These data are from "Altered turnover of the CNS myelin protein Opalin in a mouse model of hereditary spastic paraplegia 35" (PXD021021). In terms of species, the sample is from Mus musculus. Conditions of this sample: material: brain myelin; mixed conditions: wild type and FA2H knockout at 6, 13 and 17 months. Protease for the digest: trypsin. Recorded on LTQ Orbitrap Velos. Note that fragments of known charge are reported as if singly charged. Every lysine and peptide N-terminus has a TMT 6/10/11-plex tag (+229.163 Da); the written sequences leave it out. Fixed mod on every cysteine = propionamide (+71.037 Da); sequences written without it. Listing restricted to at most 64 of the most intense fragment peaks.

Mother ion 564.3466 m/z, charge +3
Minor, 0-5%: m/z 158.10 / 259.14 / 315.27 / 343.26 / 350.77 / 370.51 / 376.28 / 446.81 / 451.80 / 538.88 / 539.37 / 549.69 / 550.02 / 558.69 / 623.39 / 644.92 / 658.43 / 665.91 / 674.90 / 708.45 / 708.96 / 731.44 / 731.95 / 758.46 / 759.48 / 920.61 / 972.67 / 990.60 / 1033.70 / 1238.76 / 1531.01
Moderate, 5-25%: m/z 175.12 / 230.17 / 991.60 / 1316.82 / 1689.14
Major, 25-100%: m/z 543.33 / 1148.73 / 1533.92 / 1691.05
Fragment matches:
m/z 175.12: y1 +R
m/z 543.33: y5
m/z 674.90: y10++
m/z 343.26: b1 +L
m/z 350.77: b2++ +K
m/z 920.61: b4 +GY
m/z 1033.70: b5 +L
m/z 1148.73: b6 +D
m/z 623.39: b7++ +P
m/z 1316.82: b8 +A
m/z 708.45: b9++ +V
m/z 158.10: y1-NH3
m/z 259.14: y2-NH3
m/z 1691.05: p
m/z 230.17: intact tag
Candidate sequences:
1. LKGYLDPAVTR - 99%
Mods: only the fixed ones
Molecular formula: C72[13C]8H133N17[15N]2O20
Precursor mass error: -0.2 ppm
Share of listed intensity explained: 71%
Bond coverage: 9 of 10
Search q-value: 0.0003
From protein: Formin-like protein 2 (Fmnl2, A2APV2)
Location: 83-93
Precursor neutral mass: 1690.018 Da
Residues the ladder does not order: G3-Y4